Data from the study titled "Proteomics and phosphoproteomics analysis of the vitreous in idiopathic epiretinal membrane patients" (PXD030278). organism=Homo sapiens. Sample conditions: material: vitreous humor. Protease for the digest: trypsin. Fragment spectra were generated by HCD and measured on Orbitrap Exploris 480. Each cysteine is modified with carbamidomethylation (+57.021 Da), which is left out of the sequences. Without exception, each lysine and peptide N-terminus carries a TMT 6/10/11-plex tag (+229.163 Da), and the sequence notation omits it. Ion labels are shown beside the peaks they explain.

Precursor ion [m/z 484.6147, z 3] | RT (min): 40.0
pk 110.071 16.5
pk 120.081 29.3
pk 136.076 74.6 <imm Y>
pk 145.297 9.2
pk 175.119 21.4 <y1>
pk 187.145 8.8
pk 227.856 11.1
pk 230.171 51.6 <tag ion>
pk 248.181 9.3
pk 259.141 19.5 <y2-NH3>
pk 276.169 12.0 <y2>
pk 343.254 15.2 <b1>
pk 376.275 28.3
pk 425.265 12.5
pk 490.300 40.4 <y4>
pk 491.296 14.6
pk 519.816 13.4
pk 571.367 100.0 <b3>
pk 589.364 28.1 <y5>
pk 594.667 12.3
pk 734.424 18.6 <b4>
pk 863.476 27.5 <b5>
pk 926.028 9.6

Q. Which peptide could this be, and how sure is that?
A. ILDYEVTLTR
How sure: near certain

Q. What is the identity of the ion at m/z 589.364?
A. The peak at m/z 589.364 is y5: the last 5 residues (VTLTR), charge 1+.

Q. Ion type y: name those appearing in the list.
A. y1, y2, y4 and y5.